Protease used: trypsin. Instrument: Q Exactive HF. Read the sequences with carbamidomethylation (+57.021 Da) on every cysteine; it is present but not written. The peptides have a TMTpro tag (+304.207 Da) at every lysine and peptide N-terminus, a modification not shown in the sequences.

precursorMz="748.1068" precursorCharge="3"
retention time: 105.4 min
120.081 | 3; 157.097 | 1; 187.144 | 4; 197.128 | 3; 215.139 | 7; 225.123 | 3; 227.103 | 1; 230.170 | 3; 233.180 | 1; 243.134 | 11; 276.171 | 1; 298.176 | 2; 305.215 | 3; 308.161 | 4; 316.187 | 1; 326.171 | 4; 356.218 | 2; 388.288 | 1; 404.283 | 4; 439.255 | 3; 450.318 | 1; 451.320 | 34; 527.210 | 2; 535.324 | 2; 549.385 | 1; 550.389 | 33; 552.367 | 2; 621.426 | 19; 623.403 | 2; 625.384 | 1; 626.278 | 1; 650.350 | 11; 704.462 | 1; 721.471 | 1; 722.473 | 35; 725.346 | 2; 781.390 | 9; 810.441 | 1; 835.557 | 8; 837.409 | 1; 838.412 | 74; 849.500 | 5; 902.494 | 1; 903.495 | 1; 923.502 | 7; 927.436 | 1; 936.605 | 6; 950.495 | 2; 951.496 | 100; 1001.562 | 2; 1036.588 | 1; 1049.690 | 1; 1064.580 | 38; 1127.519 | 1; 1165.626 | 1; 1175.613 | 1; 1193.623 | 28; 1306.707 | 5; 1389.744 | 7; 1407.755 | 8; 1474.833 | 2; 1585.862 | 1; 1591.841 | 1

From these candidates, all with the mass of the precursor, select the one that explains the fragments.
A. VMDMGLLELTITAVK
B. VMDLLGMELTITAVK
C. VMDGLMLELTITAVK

Option A. Series b and y, matched ions: 17 for A, 14 for B and 15 for C.

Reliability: very high, 99%
Assigned peaks: 951.50 (b6); 838.41 (b5); 1064.58 (b7); 722.47 (y4); 451.32 (y1); 550.39 (y2); 1193.62 (b8); 621.43 (y3); 243.13 (int LE); 650.35 (b3); 781.39 (b4); 1407.76 (b10); 835.56 (y5); 1389.74 (b10-H2O); 923.50 (a6); 215.14 (int LT); 936.61 (y6); 1306.71 (b9); 404.28 (b1); 187.14 (int LT-CO); 197.13 (int LT-H2O); 225.12 (int LE-H2O); 305.22 (cleaved tag); 298.18 (int TIT-H2O); 535.32 (b2); 356.22 (int LLE); 316.19 (int TIT); 704.46 (y4-H2O); 1049.69 (y7); 1175.61 (b8-H2O); 1165.63 (a8); 1036.59 (a7)